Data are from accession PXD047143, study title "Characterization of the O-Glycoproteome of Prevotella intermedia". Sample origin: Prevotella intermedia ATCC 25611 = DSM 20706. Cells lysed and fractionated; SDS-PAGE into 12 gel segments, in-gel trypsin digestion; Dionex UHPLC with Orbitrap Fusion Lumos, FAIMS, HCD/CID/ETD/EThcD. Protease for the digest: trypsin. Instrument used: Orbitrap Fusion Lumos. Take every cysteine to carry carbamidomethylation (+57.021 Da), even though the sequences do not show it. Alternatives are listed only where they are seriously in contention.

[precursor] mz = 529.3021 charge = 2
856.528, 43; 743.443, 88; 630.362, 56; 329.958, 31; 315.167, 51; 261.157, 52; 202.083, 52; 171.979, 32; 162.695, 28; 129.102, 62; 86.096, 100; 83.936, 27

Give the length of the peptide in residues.
The peptide has 9 residues.

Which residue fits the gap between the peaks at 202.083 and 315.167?
A gap of 113.084 fits leucine or isoleucine (L/I), residue mass 113.084.

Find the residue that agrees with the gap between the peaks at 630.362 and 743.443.
The separation is 113.081, consistent with leucine or isoleucine (L/I) at residue mass 113.084.

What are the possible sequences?
NSLIQQINK, 99%

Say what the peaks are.
mz,ion
261.16,y2
630.36,y5
743.44,y6
856.53,y7
202.08,b2
315.17,b3
129.10,y1-H2O
86.10,imm. L/I

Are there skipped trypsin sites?
No.

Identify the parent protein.
DUF490 domain-containing protein (CTM58_12605, A0A2M8TRI5), residues 357 to 365; number of other genes with the same peptide: 12.

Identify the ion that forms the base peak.
The ion imm. L/I accounts for m/z 86.096: the immonium ion of leucine or isoleucine.